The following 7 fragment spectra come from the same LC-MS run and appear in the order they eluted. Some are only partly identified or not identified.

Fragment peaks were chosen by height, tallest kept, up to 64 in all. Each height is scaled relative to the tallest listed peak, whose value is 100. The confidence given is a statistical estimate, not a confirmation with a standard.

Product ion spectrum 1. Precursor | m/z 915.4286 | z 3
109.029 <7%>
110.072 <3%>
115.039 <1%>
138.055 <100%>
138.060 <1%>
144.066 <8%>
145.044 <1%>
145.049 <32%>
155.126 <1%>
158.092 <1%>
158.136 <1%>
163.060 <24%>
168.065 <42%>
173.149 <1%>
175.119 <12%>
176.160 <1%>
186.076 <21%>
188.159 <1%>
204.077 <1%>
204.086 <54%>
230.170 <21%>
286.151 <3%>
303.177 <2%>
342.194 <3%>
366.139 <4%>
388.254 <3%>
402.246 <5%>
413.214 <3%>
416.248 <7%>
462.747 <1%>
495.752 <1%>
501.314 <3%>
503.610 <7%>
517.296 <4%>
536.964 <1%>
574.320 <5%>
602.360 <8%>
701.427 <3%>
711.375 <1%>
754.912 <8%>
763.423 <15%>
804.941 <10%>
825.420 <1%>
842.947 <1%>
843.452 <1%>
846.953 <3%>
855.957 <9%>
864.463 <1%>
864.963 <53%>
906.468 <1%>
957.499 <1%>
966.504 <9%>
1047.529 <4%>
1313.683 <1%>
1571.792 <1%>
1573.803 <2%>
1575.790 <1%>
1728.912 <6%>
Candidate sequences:
* (tmt)-WTGHN(HexNAc2Hex5)VTVVQR at M+2, probability 90%
Matched intensity: 76%; Stretches of unproven order: none
Labelled peaks:
  110.07 imm. H
  138.06 HexNAc fragment
  144.07 HexNAc fragment
  158.09 y(1)-NH3
  168.07 HexNAc-2H2O
  175.12 y(1)
  186.08 HexNAc-H2O
  204.09 HexNAc
  230.17 intact tag
  286.15 y(2)-NH3
  303.18 y(2)
  366.14 HexHexNAc
  388.25 a(1)
  402.25 y(3)
  413.21 b(5)++
  416.25 b(1)
  462.75 b(6)++
  501.31 y(4)
  517.30 b(2)
  574.32 b(3)
  602.36 y(5)
  701.43 y(6)
  711.38 b(4)
  763.42 Y0++
  825.42 b(5)
  864.96 Y1++
  966.50 Y2++
  1047.53 Y3++
  1728.91 Y1

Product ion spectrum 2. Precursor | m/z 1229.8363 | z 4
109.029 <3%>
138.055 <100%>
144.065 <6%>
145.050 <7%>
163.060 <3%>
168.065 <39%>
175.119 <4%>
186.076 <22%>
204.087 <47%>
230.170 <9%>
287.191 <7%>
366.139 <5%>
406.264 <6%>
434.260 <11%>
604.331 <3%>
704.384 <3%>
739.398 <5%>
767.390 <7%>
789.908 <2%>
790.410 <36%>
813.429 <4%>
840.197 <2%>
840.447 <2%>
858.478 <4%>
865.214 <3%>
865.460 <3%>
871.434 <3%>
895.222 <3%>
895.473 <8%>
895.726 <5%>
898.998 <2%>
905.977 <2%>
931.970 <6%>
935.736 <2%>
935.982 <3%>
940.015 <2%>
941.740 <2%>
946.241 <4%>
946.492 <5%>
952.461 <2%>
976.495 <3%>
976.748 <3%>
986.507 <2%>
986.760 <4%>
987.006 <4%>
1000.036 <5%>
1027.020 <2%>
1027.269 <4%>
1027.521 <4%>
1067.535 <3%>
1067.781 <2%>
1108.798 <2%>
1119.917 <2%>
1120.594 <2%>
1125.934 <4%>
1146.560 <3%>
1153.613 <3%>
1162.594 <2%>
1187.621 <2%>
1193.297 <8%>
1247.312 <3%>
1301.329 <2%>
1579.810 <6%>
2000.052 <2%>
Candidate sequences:
* (tmt)-GFTN(HexNAc2Hex7)LSTTLSAQELVRM(ox)LNELFARFDR at M+1, probability 90%
Matched intensity: 66%; Stretches of unproven order: T3-T8, L9-A11, Q12-E13, L14-D26
Labelled peaks:
  138.06 HexNAc fragment
  144.07 HexNAc fragment
  168.07 HexNAc-2H2O
  175.12 y(1)
  186.08 HexNAc-H2O
  204.09 HexNAc
  230.17 intact tag
  287.19 b(1)
  366.14 HexHexNAc
  406.26 a(2)
  434.26 b(2)
  895.22 Y1++++
  895.47 Y1++++ isotope
  895.73 Y1++++ 2nd isotope
  986.51 Y3++++
  986.76 Y3++++ isotope
  987.01 Y3++++ 2nd isotope
  1027.02 y(16)++
  1027.52 y(16)++ isotope
  1067.54 Y5++++
  1067.78 Y5++++ isotope
  1153.61 y(19)-H2O++
  1162.59 y(19)++
  1193.30 Y1+++
  1579.81 b(13)

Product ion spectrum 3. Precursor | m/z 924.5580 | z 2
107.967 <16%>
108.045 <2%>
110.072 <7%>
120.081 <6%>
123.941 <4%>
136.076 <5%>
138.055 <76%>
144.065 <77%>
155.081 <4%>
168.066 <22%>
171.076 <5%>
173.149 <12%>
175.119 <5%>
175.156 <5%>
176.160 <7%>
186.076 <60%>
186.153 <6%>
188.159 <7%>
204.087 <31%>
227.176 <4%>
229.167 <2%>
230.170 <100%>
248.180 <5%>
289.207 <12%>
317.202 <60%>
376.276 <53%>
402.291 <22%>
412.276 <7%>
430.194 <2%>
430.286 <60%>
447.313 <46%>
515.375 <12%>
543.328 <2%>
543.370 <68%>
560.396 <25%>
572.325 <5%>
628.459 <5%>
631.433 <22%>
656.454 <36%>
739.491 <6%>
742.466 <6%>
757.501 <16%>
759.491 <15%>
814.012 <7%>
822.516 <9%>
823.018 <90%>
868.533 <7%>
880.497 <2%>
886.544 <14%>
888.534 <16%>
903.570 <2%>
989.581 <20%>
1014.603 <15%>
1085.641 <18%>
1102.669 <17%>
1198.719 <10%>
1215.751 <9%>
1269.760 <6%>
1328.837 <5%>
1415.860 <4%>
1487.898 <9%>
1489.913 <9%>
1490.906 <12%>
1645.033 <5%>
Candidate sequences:
* (tmt)-SILLTEQALAK(tmt) plus O-linked sugar of composition HexNAc1 (+203.079 Da), site not determined, probability 90%
Labelled peaks:
  138.06 HexNAc fragment
  144.07 HexNAc fragment
  168.07 HexNAc-2H2O
  186.08 HexNAc-H2O
  204.09 HexNAc
  227.18 internal-IL
  230.17 intact tag
  289.21 a(1)
  317.20 b(1)
  376.28 y(1)
  402.29 a(2)
  412.28 b(2)-H2O
  430.19 internal-TEQA
  430.29 b(2)
  447.31 y(2)
  515.38 a(3)
  543.33 y(8)-NH3++
  543.37 b(3)
  560.40 y(3)
  628.46 a(4)
  631.43 y(4)
  656.45 b(4)
  739.49 b(5)-H2O
  742.47 y(5)-NH3
  757.50 b(5)
  759.49 y(5)
  823.02 Y0++
  868.53 b(6)-H2O
  886.54 b(6)
  888.53 y(6)
  989.58 y(7)
  1014.60 b(7)
  1085.64 b(8)
  1102.67 y(8)
  1198.72 b(9)
  1215.75 y(9)
  1269.76 b(10)
  1328.84 y(10)
  1645.03 Y0

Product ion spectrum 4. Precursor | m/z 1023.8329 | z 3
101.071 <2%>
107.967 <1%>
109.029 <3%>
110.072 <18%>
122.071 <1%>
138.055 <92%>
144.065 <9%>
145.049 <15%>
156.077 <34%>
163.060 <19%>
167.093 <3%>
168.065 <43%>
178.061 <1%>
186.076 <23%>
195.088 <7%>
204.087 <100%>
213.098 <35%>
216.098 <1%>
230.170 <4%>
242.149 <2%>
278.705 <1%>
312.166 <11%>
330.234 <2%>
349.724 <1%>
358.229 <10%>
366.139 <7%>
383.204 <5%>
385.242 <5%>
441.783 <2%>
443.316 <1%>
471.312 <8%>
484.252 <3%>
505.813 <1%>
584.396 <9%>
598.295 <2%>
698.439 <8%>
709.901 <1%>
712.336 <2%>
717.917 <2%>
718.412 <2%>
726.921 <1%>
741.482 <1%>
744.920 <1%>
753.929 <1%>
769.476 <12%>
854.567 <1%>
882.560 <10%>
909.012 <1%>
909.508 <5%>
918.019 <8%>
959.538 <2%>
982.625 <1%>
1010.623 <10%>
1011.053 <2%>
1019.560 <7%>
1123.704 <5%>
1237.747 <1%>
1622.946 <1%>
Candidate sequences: unidentified

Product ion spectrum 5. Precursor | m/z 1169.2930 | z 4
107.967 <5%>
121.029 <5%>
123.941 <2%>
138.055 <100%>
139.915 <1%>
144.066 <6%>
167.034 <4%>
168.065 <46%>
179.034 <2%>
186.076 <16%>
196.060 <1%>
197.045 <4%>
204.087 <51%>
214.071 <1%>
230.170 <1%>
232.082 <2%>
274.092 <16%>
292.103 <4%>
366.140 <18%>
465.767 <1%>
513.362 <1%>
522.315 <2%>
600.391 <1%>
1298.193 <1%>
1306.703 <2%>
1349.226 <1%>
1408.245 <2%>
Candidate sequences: unassigned

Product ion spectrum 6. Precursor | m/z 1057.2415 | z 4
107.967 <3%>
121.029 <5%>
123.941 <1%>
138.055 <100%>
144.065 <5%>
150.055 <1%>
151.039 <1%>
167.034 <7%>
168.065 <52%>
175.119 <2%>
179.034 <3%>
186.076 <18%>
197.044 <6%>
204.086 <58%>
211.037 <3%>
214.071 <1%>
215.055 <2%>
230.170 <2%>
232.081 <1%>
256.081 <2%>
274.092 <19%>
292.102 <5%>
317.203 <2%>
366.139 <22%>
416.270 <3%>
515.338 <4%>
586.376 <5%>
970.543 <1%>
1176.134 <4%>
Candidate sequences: unknown

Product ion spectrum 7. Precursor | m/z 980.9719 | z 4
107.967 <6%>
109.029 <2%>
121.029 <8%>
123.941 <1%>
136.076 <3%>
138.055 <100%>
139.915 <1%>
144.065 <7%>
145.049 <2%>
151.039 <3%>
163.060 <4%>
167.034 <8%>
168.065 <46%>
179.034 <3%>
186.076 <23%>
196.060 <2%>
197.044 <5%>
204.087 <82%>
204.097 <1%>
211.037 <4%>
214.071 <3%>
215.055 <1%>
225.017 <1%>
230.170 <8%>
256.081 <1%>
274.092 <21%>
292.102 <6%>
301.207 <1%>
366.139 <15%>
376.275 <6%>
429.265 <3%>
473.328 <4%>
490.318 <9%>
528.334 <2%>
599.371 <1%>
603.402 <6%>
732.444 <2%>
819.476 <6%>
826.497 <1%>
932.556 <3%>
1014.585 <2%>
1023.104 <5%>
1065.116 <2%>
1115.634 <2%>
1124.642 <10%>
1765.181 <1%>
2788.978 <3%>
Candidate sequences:
* (tmt)-AQVANLSSLLSELNK(tmt) with an N-glycan of about 1874 Da, composition not settled, taking the precursor as the M+2 isotope peak, probability 90%
Labelled peaks:
  138.06 HexNAc fragment
  144.07 HexNAc fragment
  168.07 HexNAc-2H2O
  186.08 HexNAc-H2O
  204.09 HexNAc
  230.17 intact tag
  301.21 b(1)
  366.14 HexHexNAc
  376.28 y(1)
  429.27 b(2)
  490.32 y(2)
  528.33 b(3)
  599.37 b(4)
  603.40 y(3)
  732.44 y(4)
  819.48 y(5)
  826.50 b(6)
  932.56 y(6)
  1023.10 Y0++
  1124.64 Y1++

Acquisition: Origin (species): Homo sapiens. Cross-sectional case-control study comparing the corneal stroma proteome of eyes with low versus high myopia, using lenticules removed during small incision lenticule extraction surgery. Nine eyes per group were pooled into three mixtures per group, labelled with TMT and analysed together in one multiplex split into fractions; key proteins were validated by PRM. Digestion protease: trypsin. Fragmentation: HCD; instrument: Q Exactive.